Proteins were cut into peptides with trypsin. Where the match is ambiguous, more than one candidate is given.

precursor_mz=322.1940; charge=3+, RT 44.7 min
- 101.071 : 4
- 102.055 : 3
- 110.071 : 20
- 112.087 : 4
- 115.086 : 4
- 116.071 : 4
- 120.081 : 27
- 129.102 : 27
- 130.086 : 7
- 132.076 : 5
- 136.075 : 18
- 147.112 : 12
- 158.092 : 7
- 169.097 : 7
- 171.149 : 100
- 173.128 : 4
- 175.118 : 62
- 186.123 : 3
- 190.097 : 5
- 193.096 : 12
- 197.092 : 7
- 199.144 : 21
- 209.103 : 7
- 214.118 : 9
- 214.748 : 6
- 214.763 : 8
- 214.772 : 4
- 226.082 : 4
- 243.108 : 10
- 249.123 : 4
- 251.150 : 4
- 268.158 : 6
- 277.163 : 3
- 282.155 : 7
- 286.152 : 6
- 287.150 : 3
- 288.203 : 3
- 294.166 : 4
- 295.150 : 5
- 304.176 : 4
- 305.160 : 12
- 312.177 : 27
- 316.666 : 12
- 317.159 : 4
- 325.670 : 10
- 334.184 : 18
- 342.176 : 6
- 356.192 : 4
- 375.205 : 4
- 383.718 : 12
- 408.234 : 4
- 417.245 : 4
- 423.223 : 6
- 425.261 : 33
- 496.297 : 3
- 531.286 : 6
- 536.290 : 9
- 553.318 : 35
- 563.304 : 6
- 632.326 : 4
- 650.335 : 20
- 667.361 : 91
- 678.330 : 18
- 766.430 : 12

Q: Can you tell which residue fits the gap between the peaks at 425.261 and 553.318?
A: Gap 128.057: glutamine (Q), residue mass 128.059.

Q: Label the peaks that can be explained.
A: {"175.118": "y1", "312.177": "y2", "425.261": "y3", "553.318": "y4", "277.163": "y4^2", "667.361": "y5", "334.184": "y5^2", "766.430": "y6", "383.718": "y6^2", "199.144": "b2", "158.092": "y1-17", "294.166": "y2-18", "295.150": "y2-17", "408.234": "y3-17", "536.290": "y4-17", "650.335": "y5-17", "325.670": "y5-17^2", "375.205": "y6-17^2", "171.149": "a2", "186.123": "internal VN-28", "214.118": "internal VN", "243.108": "internal NQ", "251.150": "internal LH", "342.176": "internal VNQ", "356.192": "internal NQL", "101.071": "immonium Q", "110.071": "immonium H", "112.087": "immonium R-17"}

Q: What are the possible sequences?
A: VVVNQLHR
Confidence: 99%
Alternative assignments: none found